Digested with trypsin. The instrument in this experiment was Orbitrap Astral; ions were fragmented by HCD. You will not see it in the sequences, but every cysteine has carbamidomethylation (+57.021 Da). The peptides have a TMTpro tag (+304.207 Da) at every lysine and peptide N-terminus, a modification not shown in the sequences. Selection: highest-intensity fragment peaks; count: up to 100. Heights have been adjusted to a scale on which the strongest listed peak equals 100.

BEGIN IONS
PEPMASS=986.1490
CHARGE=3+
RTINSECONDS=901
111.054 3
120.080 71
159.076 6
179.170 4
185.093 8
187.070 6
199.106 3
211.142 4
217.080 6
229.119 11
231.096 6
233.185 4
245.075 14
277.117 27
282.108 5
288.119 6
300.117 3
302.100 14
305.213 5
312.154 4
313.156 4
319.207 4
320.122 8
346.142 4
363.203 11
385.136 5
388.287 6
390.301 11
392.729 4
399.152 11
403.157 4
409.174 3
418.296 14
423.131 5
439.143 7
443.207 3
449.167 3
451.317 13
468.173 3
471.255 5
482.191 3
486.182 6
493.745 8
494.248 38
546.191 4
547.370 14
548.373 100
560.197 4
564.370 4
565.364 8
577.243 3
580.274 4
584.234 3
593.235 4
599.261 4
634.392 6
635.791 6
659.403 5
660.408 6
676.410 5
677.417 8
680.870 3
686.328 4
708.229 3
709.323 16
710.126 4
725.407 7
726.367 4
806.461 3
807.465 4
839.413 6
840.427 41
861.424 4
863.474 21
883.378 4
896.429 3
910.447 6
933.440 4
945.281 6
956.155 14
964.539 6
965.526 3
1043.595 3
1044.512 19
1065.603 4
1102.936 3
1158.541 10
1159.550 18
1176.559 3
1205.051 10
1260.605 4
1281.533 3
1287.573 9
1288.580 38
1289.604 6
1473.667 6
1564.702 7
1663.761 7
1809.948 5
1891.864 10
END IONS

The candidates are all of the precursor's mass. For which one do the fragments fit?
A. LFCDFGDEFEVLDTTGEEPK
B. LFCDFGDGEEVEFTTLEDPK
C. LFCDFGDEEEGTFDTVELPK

The answer is A, LFCDFGDEFEVLDTTGEEPK. In terms of matched b and y ions, the counts are 16 for A, 8 for B and 9 for C.

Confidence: 0.99
Peak assignments:
120.080	imm. F
159.076	internal TG
187.070	internal GE
217.080	internal DT
229.119	internal EV
245.075	internal DE
277.117	internal EF
288.119	internal TGE
302.100	internal GDE
305.213	cleaved tag
320.122	internal DFG
390.301	a1
418.296	b1
423.131	internal FCD
449.167	internal FGDE
451.317	y1
548.373	y2
565.364	b2
659.403	y3-18
677.417	y3
725.407	b3
806.461	y4
840.427	b4
863.474	y5
964.539	y6
1044.512	b6
1159.550	b7
1288.580	b8
1564.702	b10
1663.761	b11
1891.864	b13